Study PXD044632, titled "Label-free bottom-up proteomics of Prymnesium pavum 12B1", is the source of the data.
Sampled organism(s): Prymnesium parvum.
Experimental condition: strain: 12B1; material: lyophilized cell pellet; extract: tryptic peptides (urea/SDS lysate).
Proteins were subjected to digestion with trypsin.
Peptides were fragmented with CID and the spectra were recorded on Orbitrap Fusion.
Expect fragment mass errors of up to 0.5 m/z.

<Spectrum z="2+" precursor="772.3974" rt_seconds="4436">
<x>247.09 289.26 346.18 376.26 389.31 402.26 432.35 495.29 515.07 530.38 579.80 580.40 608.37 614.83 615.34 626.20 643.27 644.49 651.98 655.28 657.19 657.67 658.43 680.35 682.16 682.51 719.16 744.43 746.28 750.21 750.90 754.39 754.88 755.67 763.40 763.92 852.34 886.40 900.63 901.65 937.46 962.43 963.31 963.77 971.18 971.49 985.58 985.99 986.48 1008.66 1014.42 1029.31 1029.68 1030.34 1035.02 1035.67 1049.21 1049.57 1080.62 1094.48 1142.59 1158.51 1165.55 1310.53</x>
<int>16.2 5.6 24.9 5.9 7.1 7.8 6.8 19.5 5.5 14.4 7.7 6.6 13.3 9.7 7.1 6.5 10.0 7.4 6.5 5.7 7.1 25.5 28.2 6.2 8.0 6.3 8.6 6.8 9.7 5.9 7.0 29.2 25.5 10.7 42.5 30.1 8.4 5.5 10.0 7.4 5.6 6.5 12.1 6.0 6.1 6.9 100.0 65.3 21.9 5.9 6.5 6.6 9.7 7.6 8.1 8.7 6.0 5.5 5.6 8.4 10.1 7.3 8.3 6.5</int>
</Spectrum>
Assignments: 289.26 -> y3 +AAK, 402.26 -> y4 +L, 530.38 -> y5 +Q, 658.43 -> y6 +Q, 900.63 -> y8 +EL, 1029.68 -> y9 +E, 886.40 -> b8, 1014.42 -> b9 +Q, 1142.59 -> b10 +Q, 754.39 -> y7-17, 763.40 -> p-18(2+), 901.65 -> y8 isotope
Best match: LDASQEELQQLAAK
Conf.: 0.99
Intensity explained: 21%
Cleavages seen: 6 of 13
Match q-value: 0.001
Source protein: MIR domain-containing protein (AB1Y20_000761, A0AB34K5R9)
Location: 966-979
Order not fixed by the main ion series: L1-Q5, E7-L8, A12-K14